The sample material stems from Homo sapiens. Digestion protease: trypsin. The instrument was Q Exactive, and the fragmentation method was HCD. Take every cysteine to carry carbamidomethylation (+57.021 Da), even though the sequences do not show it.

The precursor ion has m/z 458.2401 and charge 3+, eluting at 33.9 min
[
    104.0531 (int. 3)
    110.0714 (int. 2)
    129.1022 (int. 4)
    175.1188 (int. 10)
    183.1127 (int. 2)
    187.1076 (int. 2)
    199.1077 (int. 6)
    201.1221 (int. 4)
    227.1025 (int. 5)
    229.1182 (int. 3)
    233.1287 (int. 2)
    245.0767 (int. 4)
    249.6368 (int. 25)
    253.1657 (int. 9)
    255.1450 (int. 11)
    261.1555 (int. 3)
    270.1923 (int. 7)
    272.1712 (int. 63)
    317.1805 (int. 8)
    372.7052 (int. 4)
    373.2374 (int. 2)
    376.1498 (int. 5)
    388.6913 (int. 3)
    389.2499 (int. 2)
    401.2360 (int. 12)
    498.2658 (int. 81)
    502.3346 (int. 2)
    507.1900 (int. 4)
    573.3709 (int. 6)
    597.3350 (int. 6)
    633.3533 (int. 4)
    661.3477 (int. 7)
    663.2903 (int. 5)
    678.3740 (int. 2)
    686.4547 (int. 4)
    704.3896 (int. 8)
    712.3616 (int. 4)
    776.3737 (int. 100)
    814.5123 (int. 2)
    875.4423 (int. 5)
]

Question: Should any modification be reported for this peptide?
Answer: Modifications to report: none.

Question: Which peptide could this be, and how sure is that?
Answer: LRMPYDVPEPR
Estimated confidence: 99%
Close rivals: nothing close

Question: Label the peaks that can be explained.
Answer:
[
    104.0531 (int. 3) immonium M
    110.0714 (int. 2) unknown
    129.1022 (int. 4) unknown
    175.1188 (int. 10) y1
    183.1127 (int. 2) unknown
    187.1076 (int. 2) unknown
    199.1077 (int. 6) internal PE-CO
    201.1221 (int. 4) b3^2
    227.1025 (int. 5) internal PE
    229.1182 (int. 3) unknown
    233.1287 (int. 2) unknown
    245.0767 (int. 4) unknown
    249.6368 (int. 25) y4^2
    253.1657 (int. 9) b2-NH3
    255.1450 (int. 11) y2-NH3
    261.1555 (int. 3) unknown
    270.1923 (int. 7) b2
    272.1712 (int. 63) y2
    317.1805 (int. 8) unknown
    372.7052 (int. 4) unknown
    373.2374 (int. 2) a3
    376.1498 (int. 5) internal PYD
    388.6913 (int. 3) b6^2
    389.2499 (int. 2) unknown
    401.2360 (int. 12) b3
    498.2658 (int. 81) y4
    502.3346 (int. 2) unknown
    507.1900 (int. 4) internal MPYD
    573.3709 (int. 6) unknown
    597.3350 (int. 6) y5
    633.3533 (int. 4) a5
    661.3477 (int. 7) b5
    663.2903 (int. 5) unknown
    678.3740 (int. 2) unknown
    686.4547 (int. 4) unknown
    704.3896 (int. 8) unknown
    712.3616 (int. 4) y6
    776.3737 (int. 100) b6
    814.5123 (int. 2) unknown
    875.4423 (int. 5) b7
]
Looks chimeric with: LDEAEQLALKGGK, charge 3, m/z 457.92; its peaks: b2 229.1182, y3 261.1555, y4 389.2499, y5 502.3346, y6 573.3709, y7 686.4547, y8 814.5123